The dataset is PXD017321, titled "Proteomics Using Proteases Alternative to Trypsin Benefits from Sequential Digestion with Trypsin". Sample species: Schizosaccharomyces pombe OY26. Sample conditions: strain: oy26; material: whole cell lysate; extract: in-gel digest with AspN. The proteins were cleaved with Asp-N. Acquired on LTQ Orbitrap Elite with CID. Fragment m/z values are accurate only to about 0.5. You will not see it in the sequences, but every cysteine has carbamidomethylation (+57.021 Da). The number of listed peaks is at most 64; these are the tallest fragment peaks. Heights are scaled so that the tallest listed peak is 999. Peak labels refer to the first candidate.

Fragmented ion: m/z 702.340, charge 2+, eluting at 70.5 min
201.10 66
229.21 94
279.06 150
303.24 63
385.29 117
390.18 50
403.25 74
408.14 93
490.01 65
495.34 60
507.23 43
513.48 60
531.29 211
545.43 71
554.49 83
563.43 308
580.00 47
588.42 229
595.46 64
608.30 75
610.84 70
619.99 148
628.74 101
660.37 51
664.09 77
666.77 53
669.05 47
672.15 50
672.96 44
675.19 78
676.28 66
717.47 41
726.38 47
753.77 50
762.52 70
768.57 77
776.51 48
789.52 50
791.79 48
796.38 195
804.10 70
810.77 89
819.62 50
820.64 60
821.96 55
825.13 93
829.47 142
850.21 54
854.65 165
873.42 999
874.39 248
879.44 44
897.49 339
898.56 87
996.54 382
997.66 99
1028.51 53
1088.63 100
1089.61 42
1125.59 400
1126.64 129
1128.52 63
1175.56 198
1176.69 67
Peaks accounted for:
| m/z | ion |
|---|---|
| 279.06 | y2 |
| 408.14 | y3 |
| 507.23 | y4 |
| 608.30 | y5 |
| 776.51 | y7 |
| 873.42 | y8 |
| 1088.63 | y10 |
| 1175.56 | y11 |
| 588.42 | y11^2+ |
| 229.21 | b2 |
| 403.25 | b4 |
| 531.29 | b5 |
| 796.38 | b8 |
| 897.49 | b9 |
| 996.54 | b10 |
| 1125.59 | b11 |
| 563.43 | b11^2+ |
| 628.74 | b12^2+ |
| 390.18 | y3-H2O |
| 385.29 | b4-H2O |
| 879.44 | b9-H2O |
| 201.10 | a2 |
| 874.39 | y8 iso1 |
| 898.56 | b9 iso1 |
| 997.66 | b10 iso1 |
| 1089.61 | y10 iso1 |
| 1126.64 | b11 iso1 |
| 1176.69 | y11 iso1 |
Candidates, best first:
  DISSKPPATVEME (near certain, 99%)
Chemical formula: C59H98N14O23S; Theoretical neutral mass: 1402.6650 Da; Intensity explained: 67%; Backbone bonds with an ion: 10 of 12; Protein: GMP synthase [glutamine-hydrolyzing] (gua2, Q9P772); Protein positions: 527-539; Taxon: Schizosaccharomyces pombe; Stretches of unproven order: D1-I2, P7-A8